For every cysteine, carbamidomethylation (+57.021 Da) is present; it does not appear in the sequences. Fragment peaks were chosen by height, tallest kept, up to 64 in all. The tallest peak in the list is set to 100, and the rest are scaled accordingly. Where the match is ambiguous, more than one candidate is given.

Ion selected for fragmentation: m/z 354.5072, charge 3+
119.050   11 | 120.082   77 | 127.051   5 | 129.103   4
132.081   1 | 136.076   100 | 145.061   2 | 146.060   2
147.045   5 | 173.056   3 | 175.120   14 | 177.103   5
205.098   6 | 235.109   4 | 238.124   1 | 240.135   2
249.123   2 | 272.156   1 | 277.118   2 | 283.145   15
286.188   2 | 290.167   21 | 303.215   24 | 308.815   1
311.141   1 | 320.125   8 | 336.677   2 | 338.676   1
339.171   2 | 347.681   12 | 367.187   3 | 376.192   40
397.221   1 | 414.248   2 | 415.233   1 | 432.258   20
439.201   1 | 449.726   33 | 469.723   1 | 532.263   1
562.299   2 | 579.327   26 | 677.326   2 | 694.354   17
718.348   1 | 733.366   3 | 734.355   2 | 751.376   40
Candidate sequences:
1. YFGDFEKR | 99%
PTMs: none; Monoisotopic mass: 1060.4978 Da; From protein: DNA polymerase beta (POLB, P06746); Precursor neutral mass: 1060.500 Da; Order not shown by the fragments: none
Ion assignments: [(120.082, "immonium F"), (136.076, "immonium Y"), (145.061, "int(GD-CO)"), (173.056, "int(GD)"), (175.120, "y1"), (177.103, "int(FG-CO)"), (205.098, "int(FG)"), (249.123, "int(FE-CO)"), (277.118, "int(FE)"), (283.145, "a2"), (286.188, "y2-NH3"), (290.167, "y4++"), (303.215, "y2"), (311.141, "b2"), (320.125, "int(FGD)"), (338.676, "y5-H2O++"), (339.171, "y5-NH3++"), (347.681, "y5++"), (367.187, "y6-H2O++"), (376.192, "y6++"), (414.248, "y3-H2O"), (415.233, "y3-NH3"), (432.258, "y3"), (449.726, "y7++"), (562.299, "y4-NH3"), (579.327, "y4"), (677.326, "y5-NH3"), (694.354, "y5"), (733.366, "y6-H2O"), (734.355, "y6-NH3"), (751.376, "y6")]

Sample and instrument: Sampled organism(s): Homo sapiens. The enzyme used for digestion was trypsin. Fragmentation was done with HCD.